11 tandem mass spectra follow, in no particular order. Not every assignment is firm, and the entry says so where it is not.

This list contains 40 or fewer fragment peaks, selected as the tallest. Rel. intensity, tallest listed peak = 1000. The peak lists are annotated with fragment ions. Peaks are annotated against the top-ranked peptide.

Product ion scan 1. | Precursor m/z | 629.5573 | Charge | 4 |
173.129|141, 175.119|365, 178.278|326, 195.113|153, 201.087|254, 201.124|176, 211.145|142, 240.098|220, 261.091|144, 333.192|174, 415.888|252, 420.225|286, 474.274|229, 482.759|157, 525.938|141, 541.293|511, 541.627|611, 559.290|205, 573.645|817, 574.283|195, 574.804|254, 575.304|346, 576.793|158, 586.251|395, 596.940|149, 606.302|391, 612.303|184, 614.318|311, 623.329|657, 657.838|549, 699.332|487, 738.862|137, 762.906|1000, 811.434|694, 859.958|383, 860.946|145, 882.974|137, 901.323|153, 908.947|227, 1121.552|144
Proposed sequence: none found

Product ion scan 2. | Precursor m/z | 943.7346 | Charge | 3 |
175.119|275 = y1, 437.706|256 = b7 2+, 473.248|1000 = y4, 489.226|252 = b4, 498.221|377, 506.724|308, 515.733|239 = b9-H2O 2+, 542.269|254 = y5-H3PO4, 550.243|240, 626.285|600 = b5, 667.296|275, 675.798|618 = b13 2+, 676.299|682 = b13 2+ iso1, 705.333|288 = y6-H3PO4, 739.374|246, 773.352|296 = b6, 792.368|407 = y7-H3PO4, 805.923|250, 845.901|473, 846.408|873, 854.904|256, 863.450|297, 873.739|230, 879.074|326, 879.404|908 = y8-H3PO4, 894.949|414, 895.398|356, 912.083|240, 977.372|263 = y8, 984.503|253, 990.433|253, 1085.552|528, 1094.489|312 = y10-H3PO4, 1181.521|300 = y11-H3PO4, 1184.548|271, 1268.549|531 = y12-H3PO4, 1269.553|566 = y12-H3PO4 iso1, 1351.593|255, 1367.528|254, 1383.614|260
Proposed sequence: RSNMHFTSSSTGGLSSSQSSYS[Phospho]PSNR (confidence 0.98)

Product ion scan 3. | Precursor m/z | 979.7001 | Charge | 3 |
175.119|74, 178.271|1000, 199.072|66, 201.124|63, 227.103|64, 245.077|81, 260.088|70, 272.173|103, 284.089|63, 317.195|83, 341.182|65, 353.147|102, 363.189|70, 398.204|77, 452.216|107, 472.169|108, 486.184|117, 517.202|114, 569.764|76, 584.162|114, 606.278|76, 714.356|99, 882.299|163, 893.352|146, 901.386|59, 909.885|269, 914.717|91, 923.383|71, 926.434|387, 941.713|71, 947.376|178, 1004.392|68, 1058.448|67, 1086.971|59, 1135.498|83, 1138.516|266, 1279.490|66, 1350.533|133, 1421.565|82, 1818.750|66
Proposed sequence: no reliable match

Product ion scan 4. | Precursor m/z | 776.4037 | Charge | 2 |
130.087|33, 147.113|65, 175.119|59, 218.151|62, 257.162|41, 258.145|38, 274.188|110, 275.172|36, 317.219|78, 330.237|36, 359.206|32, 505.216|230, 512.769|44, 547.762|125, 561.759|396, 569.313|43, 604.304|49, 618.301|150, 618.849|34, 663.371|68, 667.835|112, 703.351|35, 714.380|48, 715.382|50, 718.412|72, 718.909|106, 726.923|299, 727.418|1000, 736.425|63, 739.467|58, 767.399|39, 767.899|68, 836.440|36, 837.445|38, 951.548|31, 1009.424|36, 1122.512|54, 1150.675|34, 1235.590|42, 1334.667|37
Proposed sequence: unknown

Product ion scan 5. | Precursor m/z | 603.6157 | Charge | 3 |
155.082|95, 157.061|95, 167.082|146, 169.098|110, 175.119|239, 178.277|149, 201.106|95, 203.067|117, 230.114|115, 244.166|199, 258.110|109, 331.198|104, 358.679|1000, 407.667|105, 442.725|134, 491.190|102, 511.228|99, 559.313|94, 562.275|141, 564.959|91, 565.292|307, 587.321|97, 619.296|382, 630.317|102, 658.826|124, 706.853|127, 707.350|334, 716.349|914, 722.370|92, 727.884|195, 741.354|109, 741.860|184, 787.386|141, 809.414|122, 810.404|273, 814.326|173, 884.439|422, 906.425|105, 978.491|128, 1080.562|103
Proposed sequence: unassigned

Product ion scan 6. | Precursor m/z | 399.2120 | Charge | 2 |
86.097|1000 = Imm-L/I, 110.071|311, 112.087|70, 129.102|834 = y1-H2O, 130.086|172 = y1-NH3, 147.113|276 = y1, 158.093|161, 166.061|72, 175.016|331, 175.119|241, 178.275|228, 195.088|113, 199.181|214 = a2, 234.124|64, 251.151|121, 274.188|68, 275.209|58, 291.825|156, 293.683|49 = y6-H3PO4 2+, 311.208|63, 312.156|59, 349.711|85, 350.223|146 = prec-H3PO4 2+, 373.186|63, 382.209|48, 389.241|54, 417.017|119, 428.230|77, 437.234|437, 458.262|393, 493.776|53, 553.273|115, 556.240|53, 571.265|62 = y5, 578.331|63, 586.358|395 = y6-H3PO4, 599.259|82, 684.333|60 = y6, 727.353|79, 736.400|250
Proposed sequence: LLGS[Phospho]SLK (confidence 0.75); alternatively LLGSS[Phospho]LK (confidence 0.25)
The site of the modification is ambiguous.

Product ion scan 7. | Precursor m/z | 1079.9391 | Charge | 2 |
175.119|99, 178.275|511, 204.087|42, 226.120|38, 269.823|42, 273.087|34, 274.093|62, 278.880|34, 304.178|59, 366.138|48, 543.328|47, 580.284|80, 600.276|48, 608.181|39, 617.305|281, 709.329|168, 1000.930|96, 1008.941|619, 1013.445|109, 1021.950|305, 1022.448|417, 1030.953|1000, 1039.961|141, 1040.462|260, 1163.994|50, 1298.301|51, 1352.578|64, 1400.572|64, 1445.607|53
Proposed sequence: unknown

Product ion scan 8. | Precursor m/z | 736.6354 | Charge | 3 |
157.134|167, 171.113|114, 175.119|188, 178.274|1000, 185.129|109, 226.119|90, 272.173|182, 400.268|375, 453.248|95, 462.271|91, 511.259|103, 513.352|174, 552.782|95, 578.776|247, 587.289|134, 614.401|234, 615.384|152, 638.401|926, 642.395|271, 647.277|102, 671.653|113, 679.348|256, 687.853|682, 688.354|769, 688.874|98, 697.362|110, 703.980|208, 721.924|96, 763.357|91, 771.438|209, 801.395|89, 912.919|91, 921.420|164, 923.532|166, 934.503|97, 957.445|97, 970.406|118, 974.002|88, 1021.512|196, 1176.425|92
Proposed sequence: unidentified

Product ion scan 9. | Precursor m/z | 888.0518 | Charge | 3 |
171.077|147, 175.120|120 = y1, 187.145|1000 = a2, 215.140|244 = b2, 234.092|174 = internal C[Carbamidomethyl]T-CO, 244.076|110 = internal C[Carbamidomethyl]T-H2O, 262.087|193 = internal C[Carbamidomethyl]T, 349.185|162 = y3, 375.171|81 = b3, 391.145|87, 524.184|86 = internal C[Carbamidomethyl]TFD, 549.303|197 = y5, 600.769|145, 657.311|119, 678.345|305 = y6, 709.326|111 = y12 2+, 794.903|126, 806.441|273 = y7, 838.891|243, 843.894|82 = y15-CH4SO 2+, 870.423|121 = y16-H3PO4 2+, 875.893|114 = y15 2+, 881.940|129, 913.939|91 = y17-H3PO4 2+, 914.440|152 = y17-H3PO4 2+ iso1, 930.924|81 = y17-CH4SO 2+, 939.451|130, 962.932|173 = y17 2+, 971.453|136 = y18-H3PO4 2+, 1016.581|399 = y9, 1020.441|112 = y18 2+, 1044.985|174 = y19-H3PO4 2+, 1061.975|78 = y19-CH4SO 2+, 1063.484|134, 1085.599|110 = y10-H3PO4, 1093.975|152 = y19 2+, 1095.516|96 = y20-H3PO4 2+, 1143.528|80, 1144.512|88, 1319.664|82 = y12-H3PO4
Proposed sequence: TIC[Carbamidomethyl]TFDSSGFESM[Oxidation]S[Phospho]PIKETVSSR (confidence 0.95)

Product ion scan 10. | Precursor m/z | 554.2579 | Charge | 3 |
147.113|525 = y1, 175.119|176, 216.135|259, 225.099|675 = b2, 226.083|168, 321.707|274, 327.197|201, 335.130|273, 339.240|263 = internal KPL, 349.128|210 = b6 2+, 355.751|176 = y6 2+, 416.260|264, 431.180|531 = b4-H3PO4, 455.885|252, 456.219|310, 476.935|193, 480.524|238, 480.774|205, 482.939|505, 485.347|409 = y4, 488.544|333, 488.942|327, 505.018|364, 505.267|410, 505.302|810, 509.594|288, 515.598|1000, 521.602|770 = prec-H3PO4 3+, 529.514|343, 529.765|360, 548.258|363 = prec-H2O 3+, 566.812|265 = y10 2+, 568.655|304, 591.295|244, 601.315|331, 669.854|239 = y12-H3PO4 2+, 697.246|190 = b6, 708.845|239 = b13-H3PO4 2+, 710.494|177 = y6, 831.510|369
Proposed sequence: HSHS[Phospho]PASS[Phospho]PKPLKK (confidence 0.65); alternatively HSHS[Phospho]PAS[Phospho]SPKPLKK (confidence 0.35)
The site of the modification is ambiguous.

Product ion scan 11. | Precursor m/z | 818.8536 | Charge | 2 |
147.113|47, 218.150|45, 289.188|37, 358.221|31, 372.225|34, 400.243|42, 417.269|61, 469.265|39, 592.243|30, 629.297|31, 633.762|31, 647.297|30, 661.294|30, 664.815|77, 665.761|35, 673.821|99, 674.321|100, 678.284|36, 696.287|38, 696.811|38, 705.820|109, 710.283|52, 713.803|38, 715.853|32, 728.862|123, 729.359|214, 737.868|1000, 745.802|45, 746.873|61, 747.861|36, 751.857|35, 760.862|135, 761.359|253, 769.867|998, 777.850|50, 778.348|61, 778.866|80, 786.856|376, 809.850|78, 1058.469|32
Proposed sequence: unassigned

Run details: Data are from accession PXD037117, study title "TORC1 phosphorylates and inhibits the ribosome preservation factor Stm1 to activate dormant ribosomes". Species in the dataset: Saccharomyces cerevisiae and Homo sapiens. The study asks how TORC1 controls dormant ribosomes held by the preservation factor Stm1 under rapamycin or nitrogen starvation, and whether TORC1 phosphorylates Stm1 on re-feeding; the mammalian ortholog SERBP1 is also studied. Instrument | Orbitrap Fusion Lumos.